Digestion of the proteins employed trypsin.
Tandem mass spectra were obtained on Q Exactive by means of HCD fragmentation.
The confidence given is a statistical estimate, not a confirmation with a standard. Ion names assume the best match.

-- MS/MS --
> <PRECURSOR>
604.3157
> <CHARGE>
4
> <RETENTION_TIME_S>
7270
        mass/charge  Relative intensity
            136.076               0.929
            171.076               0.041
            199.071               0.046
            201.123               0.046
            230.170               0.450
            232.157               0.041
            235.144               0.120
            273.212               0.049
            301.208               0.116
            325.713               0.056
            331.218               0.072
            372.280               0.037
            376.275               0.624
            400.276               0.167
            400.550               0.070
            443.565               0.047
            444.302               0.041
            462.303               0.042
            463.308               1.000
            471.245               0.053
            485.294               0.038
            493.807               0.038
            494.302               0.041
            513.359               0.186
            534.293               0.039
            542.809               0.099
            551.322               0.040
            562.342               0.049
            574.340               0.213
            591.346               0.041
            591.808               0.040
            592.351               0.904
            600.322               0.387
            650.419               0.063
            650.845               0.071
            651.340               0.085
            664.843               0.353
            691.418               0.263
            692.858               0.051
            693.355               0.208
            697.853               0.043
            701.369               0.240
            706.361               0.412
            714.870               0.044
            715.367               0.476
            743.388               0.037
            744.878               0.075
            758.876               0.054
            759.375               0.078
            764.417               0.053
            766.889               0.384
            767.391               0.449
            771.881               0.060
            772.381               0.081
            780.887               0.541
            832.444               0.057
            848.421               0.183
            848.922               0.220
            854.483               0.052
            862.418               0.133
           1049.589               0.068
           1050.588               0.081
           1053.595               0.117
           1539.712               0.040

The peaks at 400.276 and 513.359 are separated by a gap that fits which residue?
It works out to 113.083, which fits leucine or isoleucine (L/I) (residue mass 113.084).

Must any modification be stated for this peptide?
Yes. Modification entry: a TMT 6/10/11-plex tag on the N-terminus and a TMT 6/10/11-plex tag on K16.

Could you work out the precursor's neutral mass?
2413.234 Da, calculated as (m/z − 1.00728) × 4.

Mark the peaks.
y_1+ +K(tmt) (376.28), y_2+ +S (463.31), y_2++ (232.16), y_3+ +E (592.35), y_4+ +V (691.42), y_5+ +Y (854.48), b_1+ +(tmt)-A (301.21), b_2+ +V (400.28), b_3+ +I (513.36), b_4+ +H (650.42), b_4++ (325.71), b_6++ +YR (485.29), b_7++ +D (542.81), b_8++ +D (600.32), b_8+++ (400.55), b_9++ +E (664.84), b_9+++ (443.57), b_10++ +T (715.37), b_11++ +M (780.89), b_12++ +Y (862.42), y_3-H2O+ (574.34), b_7-NH3++ (534.29), b_8-NH3++ (591.81), b_10-H2O++ (706.36), b_11-H2O++ (771.88), b_11-NH3++ (772.38), a_1+ (273.21), a_2+ (372.28), Imm-Y (136.08), tag ion (230.17)

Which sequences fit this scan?
(tmt)-AVIHYRDDETMYVESK(tmt)
Estimated confidence: 99%

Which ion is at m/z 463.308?
The identity of the m/z 463.308 peak is y_2+: the last 2 residues (SK), charge 1+.

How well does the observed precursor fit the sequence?
Calc. m/z 604.3161, error -0.7 ppm.

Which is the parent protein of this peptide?
Actin-related protein 2/3 complex subunit 2 (ARPC2, O15144), residues 142 to 157.

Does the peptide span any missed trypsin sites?
Cleavage was missed after R6, for a total of 1.